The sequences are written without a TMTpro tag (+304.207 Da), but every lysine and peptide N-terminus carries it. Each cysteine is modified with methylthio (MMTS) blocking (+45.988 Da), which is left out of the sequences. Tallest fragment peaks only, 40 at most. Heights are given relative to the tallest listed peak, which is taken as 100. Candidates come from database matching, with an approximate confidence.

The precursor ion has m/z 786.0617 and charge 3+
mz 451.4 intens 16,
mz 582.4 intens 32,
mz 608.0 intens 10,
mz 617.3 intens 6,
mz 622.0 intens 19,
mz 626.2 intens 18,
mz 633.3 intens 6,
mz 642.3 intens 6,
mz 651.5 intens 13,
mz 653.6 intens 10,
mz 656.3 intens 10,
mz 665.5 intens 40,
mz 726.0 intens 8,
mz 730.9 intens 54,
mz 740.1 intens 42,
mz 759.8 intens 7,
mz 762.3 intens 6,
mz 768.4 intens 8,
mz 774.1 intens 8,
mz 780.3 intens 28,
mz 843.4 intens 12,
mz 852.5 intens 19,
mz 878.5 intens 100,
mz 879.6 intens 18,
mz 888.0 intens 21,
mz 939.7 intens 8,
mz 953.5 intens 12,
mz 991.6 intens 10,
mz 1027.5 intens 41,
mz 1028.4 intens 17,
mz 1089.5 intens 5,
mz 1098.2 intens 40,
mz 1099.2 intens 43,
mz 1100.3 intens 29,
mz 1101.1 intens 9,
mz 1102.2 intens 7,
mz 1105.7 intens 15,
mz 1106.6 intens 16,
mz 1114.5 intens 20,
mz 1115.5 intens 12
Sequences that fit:
1. SLQEGATGGHSCPQAMK (prob. 99%)
Chemical formula: C85[13C]14H164N24[15N]4O31S3
Monoisotopic mass: 2355.1631 Da
Precursor mass error: +0.1 ppm
Matched intensity: 70%
Bond coverage: 10 of 16
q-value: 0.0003
Measured neutral mass: 2355.163 Da
Stretches of unproven order: S1-Q3, G5-T7, P13-Q14
Marked peaks: 878.5 [y5], 730.9 [b12-18^2], 740.1 [b12^2], 1027.5 [y6], 665.5 [b11^2], 582.4 [y2], 780.3 [parent-18^3], 888.0 [b15^2], 1114.5 [y7], 622.0 [b10^2], 852.5 [b14^2], 879.6 [y5 13C], 626.2 [y8^2], 1028.4 [y6 13C], 451.4 [y1], 1105.7 [b9], 953.5 [b16^2], 1115.5 [y7 13C], 991.6 [b7], 653.6 [y3], 617.3 [y8-18^2], 762.3 [b4], 633.3 [b3]

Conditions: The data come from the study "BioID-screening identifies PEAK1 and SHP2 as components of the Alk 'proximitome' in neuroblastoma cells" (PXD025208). The sample analysed here came from Homo sapiens. Sample details: strain: neuroblastoma cell line expressing inducible ALK-BirA*; material: cells; extract: streptavidin pull-down of biotinylated proteins. Digest: trypsin. Spectra were recorded on Orbitrap Fusion Lumos using CID fragmentation. Expect fragment mass errors of up to 0.5 m/z.